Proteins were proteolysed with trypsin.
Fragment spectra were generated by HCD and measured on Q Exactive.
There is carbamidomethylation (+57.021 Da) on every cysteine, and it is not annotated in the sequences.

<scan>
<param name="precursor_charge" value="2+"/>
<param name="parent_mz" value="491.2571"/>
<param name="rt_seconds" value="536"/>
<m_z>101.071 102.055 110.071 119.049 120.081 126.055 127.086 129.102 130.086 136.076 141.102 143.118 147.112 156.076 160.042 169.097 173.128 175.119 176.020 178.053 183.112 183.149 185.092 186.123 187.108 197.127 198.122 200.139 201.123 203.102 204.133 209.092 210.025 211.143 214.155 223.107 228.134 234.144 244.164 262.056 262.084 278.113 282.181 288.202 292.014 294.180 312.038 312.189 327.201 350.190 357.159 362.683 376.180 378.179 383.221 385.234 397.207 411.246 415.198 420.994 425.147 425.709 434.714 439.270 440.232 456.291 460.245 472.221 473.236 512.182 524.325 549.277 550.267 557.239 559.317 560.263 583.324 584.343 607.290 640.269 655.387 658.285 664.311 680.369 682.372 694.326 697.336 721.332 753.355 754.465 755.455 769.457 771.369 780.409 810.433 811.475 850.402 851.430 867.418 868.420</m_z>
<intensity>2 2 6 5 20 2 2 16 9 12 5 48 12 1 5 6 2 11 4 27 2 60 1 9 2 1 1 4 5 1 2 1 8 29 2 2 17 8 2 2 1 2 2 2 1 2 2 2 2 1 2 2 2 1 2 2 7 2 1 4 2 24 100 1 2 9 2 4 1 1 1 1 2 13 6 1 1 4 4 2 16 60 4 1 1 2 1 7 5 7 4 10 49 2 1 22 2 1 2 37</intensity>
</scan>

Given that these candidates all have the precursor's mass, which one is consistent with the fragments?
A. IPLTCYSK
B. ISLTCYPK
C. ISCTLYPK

A fits best. In terms of matched b and y ions, the counts are 9 for A, 5 for B and 5 for C.

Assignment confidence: 99%
Peaks accounted for:
  129.10 y1-H2O
  130.09 y1-NH3
  136.08 immonium Y
  147.11 y1
  183.15 a2
  211.14 b2
  234.14 y2
  262.08 TC internal
  294.18 PLT-H2O internal
  312.19 PLT internal
  397.21 y3
  425.15 TCY internal
  425.71 y7-H2O++
  434.71 y7++
  472.22 PLTC internal
  512.18 TCYS internal
  557.24 y4
  640.27 y5-H2O
  658.29 y5
  753.36 y6-H2O
  771.37 y6
  850.40 y7-H2O
  868.42 y7